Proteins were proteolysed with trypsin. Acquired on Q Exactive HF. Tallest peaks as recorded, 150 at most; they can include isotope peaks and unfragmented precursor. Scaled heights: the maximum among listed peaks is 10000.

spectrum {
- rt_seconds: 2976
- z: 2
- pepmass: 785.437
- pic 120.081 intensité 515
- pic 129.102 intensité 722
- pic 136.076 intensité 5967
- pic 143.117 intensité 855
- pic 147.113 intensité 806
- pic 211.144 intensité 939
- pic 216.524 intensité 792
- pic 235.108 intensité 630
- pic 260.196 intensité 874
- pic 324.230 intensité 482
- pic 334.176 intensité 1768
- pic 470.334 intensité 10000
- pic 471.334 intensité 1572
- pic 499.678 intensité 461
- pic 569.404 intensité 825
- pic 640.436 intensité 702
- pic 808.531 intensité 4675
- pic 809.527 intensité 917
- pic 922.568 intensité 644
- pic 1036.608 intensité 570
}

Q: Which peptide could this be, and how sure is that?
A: GLYAENNPAAVPLLK
Confidence: 0.99

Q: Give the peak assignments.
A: 470.334 is y4, 136.076 is imm. Y, 808.531 is y8, 334.176 is b3, 471.334 is y4 isotope, 211.144 is internal PL, 809.527 is y8 isotope, 260.196 is y2, 143.117 is a2, 569.404 is y5, 147.113 is y1, 129.102 is y1-H2O, 640.436 is y6, 922.568 is y9, 235.108 is internal YA, 1036.608 is y10, 324.230 is internal PLL

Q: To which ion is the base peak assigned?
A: The peak at m/z 470.334 is assigned to y4, which represents the last 4 residues (PLLK), charge 1+.

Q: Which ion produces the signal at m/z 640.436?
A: m/z 640.436 corresponds to y6, i.e. the last 6 residues (AVPLLK), charge 1+.